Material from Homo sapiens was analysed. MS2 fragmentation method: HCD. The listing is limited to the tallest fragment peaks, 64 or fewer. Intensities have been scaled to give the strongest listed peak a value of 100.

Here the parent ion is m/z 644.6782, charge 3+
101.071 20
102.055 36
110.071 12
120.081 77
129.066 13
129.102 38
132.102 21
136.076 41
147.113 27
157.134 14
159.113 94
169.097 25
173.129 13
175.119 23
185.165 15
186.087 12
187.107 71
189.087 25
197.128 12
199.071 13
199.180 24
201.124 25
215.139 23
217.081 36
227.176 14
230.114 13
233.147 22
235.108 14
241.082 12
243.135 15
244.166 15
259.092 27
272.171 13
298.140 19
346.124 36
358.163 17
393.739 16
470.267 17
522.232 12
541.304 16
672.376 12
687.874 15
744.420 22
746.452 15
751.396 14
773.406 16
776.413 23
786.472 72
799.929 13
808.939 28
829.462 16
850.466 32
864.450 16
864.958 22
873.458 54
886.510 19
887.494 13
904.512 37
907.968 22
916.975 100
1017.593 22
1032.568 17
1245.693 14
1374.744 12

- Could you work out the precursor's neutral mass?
  Take the m/z, subtract 1.00728, multiply what remains by 3, and you get 1931.013 Da.

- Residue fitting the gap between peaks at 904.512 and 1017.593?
  The match is leucine or isoleucine (L/I): gap 113.081, residue mass 113.084.

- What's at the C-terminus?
  L/I (leucine or isoleucine).

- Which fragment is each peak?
  101.071 imm(Q); 102.055 imm(E); 132.102 y(1)+; 159.113 a(2)+; 169.097 b(2)-H2O+; 187.107 b(2)+; 189.087 internal SE-CO; 199.071 internal SE-H2O; 199.180 internal II-CO; 215.139 y(2)-H2O+; 217.081 internal SE; 227.176 internal II; 230.114 internal TQ; 233.147 y(2)+; 241.082 internal EE-H2O; 243.135 internal EI; 259.092 internal EE; 298.140 b(3)-H2O+; 346.124 internal SEE; 358.163 internal IED; 687.874 y(12)++; 744.420 y(13)++; 776.413 y(7)+; 799.929 y(14)-H2O++; 808.939 y(14)++; 864.450 y(15)-H2O++; 864.958 y(15)-H2O++ isotope; 873.458 y(15)++; 904.512 y(8)+; 907.968 y(16)-H2O++; 916.975 y(16)++; 1017.593 y(9)+; 1245.693 y(11)+; 1374.744 y(12)+

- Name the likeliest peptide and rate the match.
  VSEEIEDIIKKGETQTL (prob. 99%)

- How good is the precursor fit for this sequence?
  Compared with the calculated m/z (644.6772), the error amounts to +1.5 ppm.

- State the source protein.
  Gamma-glutamylcyclotransferase (GGCT, O75223), residues 172 to 188.

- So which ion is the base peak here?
  That peak, m/z 916.975, is y(16)++: the last 16 residues (SEEIEDIIKKGETQTL), charge 2+.